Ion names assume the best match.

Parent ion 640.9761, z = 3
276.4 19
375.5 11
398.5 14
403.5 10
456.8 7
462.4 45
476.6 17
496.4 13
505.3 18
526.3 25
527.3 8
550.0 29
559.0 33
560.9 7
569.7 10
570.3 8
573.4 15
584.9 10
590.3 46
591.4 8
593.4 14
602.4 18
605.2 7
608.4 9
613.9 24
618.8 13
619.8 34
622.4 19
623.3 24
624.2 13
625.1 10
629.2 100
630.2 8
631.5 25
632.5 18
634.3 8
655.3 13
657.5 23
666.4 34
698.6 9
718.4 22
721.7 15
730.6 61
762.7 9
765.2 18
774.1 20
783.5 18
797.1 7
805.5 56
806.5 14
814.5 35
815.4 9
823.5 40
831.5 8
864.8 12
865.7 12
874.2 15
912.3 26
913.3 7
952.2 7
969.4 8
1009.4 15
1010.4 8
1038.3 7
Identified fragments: y4 462.4; y5 +Q 590.3; y6 +Q 718.4; y7 +S 805.5; y7^2 403.5; y9^2 +GM(ox) 505.3; y12^2 +EQE 698.6; y13^2 +Q 762.7; b4 526.3; b5 +E 655.3; b6 +Q 783.5; b7^2 +E 456.8; b9^2 +GM(ox) 559.0; b10^2 +S 602.4; b11^2 +Q 666.4; b12^2 +Q 730.6; b13^2 +S 774.1; b14^2 +V 823.5; y5-NH3 573.4; y10-H2O^2 560.9; b10-H2O^2 593.4; b11-H2O^2 657.5; b14-H2O^2 814.5; b15^2 or y15-H2O^2 874.2; b4 iso1 527.3; y5 iso1 591.4; y7 iso1 806.5
Possible peptides:
1. RQLQEQEGM(ox)SQQSVTR (confidence 0.99)
Matched intensity: 51%
Cleavages seen: 11 of 15
Source protein: Myosin tail domain-containing protein (BEMITA_LOCUS10627, A0A9P0ADE7)
Residues: 560-575
Organism: Bemisia tabaci

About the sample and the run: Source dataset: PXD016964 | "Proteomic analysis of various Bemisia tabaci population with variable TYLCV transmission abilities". The biological source of the sample is Bemisia tabaci. Sample details: material: whole adult insects; medium: cotton seedlings. Proteins were digested with trypsin. Spectra were acquired on LTQ Orbitrap Velos. Low-resolution MS/MS; allow 0.5 m/z on fragment masses.